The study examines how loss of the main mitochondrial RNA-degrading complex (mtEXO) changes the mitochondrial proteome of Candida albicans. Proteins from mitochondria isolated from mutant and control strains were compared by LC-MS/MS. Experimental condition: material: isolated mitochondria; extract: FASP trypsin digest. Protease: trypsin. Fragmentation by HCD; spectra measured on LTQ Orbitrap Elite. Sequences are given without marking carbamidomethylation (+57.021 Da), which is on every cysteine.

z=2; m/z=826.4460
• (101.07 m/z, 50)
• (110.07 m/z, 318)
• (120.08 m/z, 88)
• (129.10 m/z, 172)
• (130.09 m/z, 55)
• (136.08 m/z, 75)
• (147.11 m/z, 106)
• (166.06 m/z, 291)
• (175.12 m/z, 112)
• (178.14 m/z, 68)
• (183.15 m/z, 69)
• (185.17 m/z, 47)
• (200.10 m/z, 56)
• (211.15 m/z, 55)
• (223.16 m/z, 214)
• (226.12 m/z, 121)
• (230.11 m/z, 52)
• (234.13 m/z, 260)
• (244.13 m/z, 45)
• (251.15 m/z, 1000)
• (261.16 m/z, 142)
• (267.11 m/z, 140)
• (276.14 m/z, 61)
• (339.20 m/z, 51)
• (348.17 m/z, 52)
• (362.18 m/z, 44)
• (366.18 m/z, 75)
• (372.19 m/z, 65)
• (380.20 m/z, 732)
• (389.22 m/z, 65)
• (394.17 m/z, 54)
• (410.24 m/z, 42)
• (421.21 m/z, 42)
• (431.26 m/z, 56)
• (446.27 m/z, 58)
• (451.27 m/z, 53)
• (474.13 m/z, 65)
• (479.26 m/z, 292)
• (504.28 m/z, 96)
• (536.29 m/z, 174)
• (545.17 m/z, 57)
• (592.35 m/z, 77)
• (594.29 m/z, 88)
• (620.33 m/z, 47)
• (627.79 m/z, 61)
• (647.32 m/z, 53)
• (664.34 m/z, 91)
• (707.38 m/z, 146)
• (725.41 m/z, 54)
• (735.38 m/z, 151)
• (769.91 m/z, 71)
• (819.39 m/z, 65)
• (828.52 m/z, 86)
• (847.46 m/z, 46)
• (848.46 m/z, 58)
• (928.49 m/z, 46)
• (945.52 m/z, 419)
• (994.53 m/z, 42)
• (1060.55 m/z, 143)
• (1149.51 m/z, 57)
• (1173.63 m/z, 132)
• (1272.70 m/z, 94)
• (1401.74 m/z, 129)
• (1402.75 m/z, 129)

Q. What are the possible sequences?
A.
1. LHEVIDPIAQFQNK [0.99]

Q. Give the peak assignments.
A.
ion	m/z
y1	147.11
y2	261.16
y3	389.22
y4	536.29
y5	664.34
y6	735.38
y7	848.46
y8	945.52
y9	1060.55
y10	1173.63
y11	1272.70
y12	1401.74
y13^2+	769.91
b2	251.15
b3	380.20
b4	479.26
b5	592.35
b6	707.38
y1-H2O	129.10
y1-NH3	130.09
y2-NH3	244.13
y3-NH3	372.19
y5-NH3	647.32
y8-NH3	928.49
b3-H2O	362.18
a2	223.16
a4	451.27
internal PI-CO	183.15
internal AQ	200.10
internal PI	211.15
internal HE	267.11
internal QF	276.14
internal HEV-H2O	348.17
internal HEV	366.18
internal PIAQ	410.24
immonium Q	101.07
immonium H	110.07
immonium F	120.08
y12 M+1	1402.75

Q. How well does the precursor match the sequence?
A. Calculated m/z 826.4438 implies an error of +2.7 ppm.